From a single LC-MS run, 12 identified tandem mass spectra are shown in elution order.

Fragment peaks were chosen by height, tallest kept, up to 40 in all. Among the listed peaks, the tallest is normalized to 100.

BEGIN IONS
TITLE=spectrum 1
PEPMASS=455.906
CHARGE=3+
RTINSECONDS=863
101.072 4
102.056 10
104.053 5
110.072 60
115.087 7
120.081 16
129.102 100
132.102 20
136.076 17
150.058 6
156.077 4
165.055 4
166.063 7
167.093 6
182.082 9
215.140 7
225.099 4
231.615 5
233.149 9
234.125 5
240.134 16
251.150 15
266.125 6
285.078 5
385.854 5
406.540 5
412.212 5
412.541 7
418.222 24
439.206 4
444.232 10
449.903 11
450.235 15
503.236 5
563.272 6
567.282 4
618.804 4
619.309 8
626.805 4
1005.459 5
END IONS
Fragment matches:
  102.06 immonium E
  104.05 immonium M
  132.10 y1
  215.14 y2-H2O
  233.15 y2
  449.90 precursor-H2O+++
  450.24 precursor-NH3+++
  503.24 b10++
  567.28 b11++
  619.31 y12++
  1005.46 b10
Top hit: KSMKGAGTDEKTL (0.90)
Modifications: none
Theoretical neutral mass: 1364.6970 Da
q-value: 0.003
Protein match: Annexin A6 (ANXA6, P08133)
Organism: Homo sapiens

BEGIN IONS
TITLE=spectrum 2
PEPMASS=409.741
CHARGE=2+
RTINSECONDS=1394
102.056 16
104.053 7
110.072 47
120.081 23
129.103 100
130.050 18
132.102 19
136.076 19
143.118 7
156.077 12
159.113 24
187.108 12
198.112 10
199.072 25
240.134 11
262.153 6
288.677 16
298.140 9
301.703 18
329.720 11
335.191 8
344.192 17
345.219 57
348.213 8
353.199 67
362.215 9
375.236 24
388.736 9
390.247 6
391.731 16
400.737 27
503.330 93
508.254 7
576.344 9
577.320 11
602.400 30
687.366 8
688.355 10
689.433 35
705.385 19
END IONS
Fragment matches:
  102.06 a1
  130.05 b1
  132.10 y1
  159.11 internal SV-CO
  187.11 internal SV
  199.07 b2-H2O
  298.14 b3-H2O
  301.70 y5++
  335.19 b6-H2O++
  344.19 b6++
  345.22 y6++
  375.24 y3
  400.74 precursor-H2O++
  503.33 y4
  602.40 y5
  689.43 y6
Top hit: (ac)-SSVKRSL (0.99)
Modifications: acetylation on the N-terminus
Theoretical neutral mass: 817.4658 Da
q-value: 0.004
Protein match: NAD-capped RNA hydrolase NUDT12 (NUDT12, Q9BQG2)
Organism: Homo sapiens

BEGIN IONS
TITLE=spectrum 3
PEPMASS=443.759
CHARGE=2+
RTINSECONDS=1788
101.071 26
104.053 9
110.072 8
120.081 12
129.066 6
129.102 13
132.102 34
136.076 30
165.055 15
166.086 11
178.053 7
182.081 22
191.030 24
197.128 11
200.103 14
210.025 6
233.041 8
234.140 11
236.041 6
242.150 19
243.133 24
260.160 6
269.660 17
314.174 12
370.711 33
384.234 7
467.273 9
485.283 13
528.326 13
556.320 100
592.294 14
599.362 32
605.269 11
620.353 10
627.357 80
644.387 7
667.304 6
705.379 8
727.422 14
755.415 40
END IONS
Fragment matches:
  101.07 immonium Q
  132.10 y1
  200.10 internal AQ
  234.14 b4-H2O++
  242.15 y2-H2O
  243.13 y2-NH3
  260.16 y2
  269.66 b5-H2O++
  314.17 y3-NH3
  384.23 b3
  467.27 b4-H2O
  485.28 b4
  528.33 a5
  556.32 b5
  599.36 a6
  627.36 b6
  727.42 a7
  755.42 b7
Top hit: RQVTAAQL (0.99)
Modifications: none
Theoretical neutral mass: 885.5032 Da
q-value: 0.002
Protein match: Large ribosomal subunit protein uL13m (MRPL13, Q9BYD1)
Organism: Homo sapiens

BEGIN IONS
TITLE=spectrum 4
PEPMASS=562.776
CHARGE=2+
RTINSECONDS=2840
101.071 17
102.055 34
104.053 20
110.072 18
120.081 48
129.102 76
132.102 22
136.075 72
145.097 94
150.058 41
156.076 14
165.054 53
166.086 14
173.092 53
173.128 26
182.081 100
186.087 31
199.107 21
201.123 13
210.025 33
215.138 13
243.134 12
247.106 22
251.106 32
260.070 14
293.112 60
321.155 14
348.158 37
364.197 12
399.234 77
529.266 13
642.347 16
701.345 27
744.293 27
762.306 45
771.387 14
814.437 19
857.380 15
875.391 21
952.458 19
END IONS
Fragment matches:
  102.06 immonium E
  136.08 immonium Y
  145.10 a2
  173.09 b2
  182.08 y1
  293.11 y2-H2O
  701.35 b7
  952.46 y8
Top hit: TADGKEVLEY (0.90)
Modifications: none
Theoretical neutral mass: 1123.5397 Da
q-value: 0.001
Protein match: Trafficking protein particle complex subunit 4 (TRAPPC4, Q9Y296)
Organism: Homo sapiens

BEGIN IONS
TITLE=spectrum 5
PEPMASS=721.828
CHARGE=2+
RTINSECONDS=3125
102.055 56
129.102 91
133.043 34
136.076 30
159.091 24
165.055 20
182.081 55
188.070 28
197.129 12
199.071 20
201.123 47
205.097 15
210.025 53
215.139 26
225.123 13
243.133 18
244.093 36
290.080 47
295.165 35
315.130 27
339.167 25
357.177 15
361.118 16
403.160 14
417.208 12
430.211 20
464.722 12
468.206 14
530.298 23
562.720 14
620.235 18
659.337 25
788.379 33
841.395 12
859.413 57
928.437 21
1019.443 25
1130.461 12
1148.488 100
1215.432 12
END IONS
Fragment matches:
  102.06 immonium E
  133.04 immonium C(cam)
  136.08 immonium Y
  182.08 y1
  295.17 y2
  361.12 internal EAC(cam)
  417.21 b5
  430.21 b9++
  530.30 b6
  659.34 b7
  788.38 b8
  859.41 b9
  1019.44 b10
  1148.49 b11
Top hit: GGSSKIEEAC(cam)EIY (0.99)
Modifications: carbamidomethylation on C10
Theoretical neutral mass: 1441.6395 Da
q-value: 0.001
Protein match: Alpha-soluble NSF attachment protein (NAPA, P54920)
Organism: Homo sapiens

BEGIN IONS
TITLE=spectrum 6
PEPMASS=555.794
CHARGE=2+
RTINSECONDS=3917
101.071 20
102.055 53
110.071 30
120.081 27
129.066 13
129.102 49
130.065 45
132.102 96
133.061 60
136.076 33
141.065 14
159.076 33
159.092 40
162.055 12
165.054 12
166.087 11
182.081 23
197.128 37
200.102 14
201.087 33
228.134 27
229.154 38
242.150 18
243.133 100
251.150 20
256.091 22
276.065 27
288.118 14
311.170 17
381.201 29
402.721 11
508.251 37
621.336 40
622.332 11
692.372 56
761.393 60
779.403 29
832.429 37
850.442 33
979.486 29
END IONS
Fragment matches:
  101.07 immonium Q
  102.06 immonium E
  110.07 immonium H
  132.10 y1
  141.07 internal AS-H2O
  159.08 internal AS
  201.09 internal AE
  242.15 internal LQ
  243.13 y2-H2O
  251.15 b2
  288.12 internal SAE
  311.17 b5++
  381.20 b7-H2O++
  508.25 b4
  621.34 b5
  692.37 b6
  761.39 b7-H2O
  779.40 b7
  832.43 b8-H2O
  850.44 b8
  979.49 b9
Top hit: HLQELASAEL (0.99)
Modifications: none
Theoretical neutral mass: 1109.5717 Da
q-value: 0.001
Protein match: Zinc finger protein 512 (ZNF512, Q96ME7)
Organism: Homo sapiens

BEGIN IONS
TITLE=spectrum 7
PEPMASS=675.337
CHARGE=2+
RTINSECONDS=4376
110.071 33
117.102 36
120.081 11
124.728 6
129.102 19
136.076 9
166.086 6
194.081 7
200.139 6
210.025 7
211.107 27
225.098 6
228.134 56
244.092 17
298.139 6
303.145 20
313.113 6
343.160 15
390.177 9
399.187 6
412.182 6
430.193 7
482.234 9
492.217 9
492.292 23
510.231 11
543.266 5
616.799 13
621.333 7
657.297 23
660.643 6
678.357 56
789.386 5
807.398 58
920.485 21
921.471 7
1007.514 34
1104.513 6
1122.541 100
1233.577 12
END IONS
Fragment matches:
  120.08 immonium F
  166.09 y1
  200.14 a2
  211.11 b2-NH3
  228.13 b2
  244.09 internal QD
  343.16 b3
  412.18 b4-H2O
  430.19 b4
  492.29 y4
  543.27 b10++
  616.80 y11-H2O++
  621.33 y5
  678.36 y6
  789.39 y7-H2O
  807.40 y7
  920.49 y8
  1007.51 y9
  1122.54 y10
  1233.58 y11-NH3
Top hit: VQDSLEGEARVF (0.99)
Modifications: none
Theoretical neutral mass: 1348.6623 Da
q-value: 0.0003
Protein match: Prolyl endopeptidase (PREP, P48147)
Organism: Homo sapiens

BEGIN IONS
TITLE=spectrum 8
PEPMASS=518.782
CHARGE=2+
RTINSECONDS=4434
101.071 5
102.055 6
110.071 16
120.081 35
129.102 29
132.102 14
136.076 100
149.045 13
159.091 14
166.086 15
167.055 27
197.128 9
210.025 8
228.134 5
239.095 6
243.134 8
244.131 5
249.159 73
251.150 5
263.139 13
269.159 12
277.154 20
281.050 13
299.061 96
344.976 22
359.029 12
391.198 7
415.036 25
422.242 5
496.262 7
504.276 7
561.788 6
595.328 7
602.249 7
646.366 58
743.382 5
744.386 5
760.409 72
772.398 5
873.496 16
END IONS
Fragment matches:
  101.07 immonium Q
  120.08 immonium F
  136.08 immonium Y
  166.09 y1
  228.13 internal LN
  249.16 a2
  277.15 b2
  391.20 b3
  496.26 internal NPRQ
  646.37 y5
  743.38 y6-NH3
  760.41 y6
  873.50 y7
Top hit: YLNPRQVF (0.99)
Modifications: none
Theoretical neutral mass: 1035.5502 Da
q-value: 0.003

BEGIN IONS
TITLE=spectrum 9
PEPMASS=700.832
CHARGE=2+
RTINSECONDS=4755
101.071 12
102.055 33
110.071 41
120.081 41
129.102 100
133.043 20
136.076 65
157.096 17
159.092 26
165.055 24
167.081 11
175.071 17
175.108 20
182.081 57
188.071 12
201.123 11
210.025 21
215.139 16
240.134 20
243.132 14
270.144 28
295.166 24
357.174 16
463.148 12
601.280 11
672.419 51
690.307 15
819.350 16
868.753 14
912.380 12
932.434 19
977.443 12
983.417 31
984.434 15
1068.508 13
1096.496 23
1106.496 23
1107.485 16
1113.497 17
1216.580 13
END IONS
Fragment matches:
  102.06 immonium E
  136.08 immonium Y
  175.07 b2
  182.08 y1
  270.14 b3-H2O
  295.17 y2
  357.17 b4-H2O
  463.15 internal SMDE
  977.44 b9
  1096.50 y9-NH3
  1106.50 b10
  1113.50 y9
Top hit: SSLSMDEKVELY (0.90)
Modifications: none
Theoretical neutral mass: 1399.6541 Da
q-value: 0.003
Protein match: Cytochrome c oxidase subunit 4 isoform 1, mitochondrial (COX4I1, P13073)
Organism: Homo sapiens

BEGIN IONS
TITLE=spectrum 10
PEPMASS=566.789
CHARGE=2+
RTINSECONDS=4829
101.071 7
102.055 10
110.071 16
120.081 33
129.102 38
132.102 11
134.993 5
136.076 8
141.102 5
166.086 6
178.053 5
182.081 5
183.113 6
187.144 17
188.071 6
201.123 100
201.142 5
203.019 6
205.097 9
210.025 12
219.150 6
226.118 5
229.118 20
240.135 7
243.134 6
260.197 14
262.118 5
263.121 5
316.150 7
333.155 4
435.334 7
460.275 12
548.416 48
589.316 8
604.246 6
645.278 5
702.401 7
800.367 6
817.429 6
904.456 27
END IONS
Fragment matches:
  102.06 immonium E
  132.10 y1
  201.12 a2
  229.12 b2
  243.13 internal LE
  260.20 y2
  316.15 b3
  460.28 y4
  589.32 y5
  702.40 y6
  817.43 y7
  904.46 y8
Top hit: DLSDLEAEKL (0.99)
Modifications: none
Theoretical neutral mass: 1131.5659 Da
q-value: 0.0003
Protein match: Stearoyl-CoA desaturase (SCD, O00767)
Organism: Homo sapiens

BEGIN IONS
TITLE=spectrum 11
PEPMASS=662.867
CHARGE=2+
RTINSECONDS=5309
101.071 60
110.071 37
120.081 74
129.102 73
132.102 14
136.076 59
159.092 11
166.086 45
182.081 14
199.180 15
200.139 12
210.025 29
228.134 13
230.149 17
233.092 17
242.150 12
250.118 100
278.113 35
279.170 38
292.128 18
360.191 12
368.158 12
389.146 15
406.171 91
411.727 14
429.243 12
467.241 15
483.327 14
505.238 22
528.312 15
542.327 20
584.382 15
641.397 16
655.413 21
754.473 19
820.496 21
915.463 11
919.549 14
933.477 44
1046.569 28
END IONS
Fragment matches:
  101.07 immonium Q
  120.08 immonium F
  136.08 immonium Y
  166.09 y1
  200.14 internal QV-CO
  228.13 internal QV
  230.15 internal TK
  242.15 internal QL
  250.12 a2
  278.11 b2
  279.17 y2
  292.13 internal YQ
  389.15 b3-NH3
  406.17 b3
  429.24 internal ATKQ
  467.24 b8++
  483.33 internal KQLL
  505.24 b4
  820.50 y7
  915.46 b8-H2O
  919.55 y8
  933.48 b8
  1046.57 b9
Top hit: NYQVATKQLLF (0.99)
Modifications: none
Theoretical neutral mass: 1323.7187 Da
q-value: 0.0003
Protein match: Rabankyrin-5 (ANKFY1, Q9P2R3)
Organism: Homo sapiens

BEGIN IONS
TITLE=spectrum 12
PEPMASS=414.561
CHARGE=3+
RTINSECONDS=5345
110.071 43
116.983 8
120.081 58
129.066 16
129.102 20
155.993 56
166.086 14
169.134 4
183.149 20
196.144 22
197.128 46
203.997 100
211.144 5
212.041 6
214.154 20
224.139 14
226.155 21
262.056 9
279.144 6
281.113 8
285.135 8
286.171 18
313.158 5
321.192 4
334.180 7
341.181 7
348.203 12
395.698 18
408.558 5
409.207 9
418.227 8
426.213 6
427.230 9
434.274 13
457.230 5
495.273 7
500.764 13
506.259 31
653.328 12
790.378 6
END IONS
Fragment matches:
  110.07 immonium H
  120.08 immonium F
  166.09 y1
  183.15 internal IP-CO
  211.14 internal IP
  214.15 a2
  224.14 b2-H2O
  226.16 internal PK
  281.11 y2
  285.14 internal HF
  286.17 b5-H2O++
  321.19 b3-H2O
  334.18 y8+++
  341.18 internal PKD
  348.20 internal PIH
  395.70 y6++
  408.56 precursor-H2O+++
  409.21 y3
  434.27 b4-H2O
  495.27 internal PIHF
  500.76 y8++
  506.26 y4
  653.33 y5
Top hit: QIPIHFPKDF (0.99)
Modifications: none
Theoretical neutral mass: 1240.6604 Da
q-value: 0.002
Protein match: Glutathione S-transferase kappa 1 (GSTK1, Q9Y2Q3)
Organism: Homo sapiens

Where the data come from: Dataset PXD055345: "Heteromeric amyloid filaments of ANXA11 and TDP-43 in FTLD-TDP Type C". Organism of origin: Homo sapiens. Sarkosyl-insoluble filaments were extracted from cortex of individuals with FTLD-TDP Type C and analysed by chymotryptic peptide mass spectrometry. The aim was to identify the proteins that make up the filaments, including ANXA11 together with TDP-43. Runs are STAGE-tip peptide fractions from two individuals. Sample conditions: material: prefrontal cortex, sarkosyl-insoluble filament extract; clinical group: FTLD-TDP type C; extract: sarkosyl-insoluble, chymotrypsin digest; fraction: 1. enzyme=chymotrypsin. Mass spectrometer: Q Exactive Plus. Fragmentation method: HCD.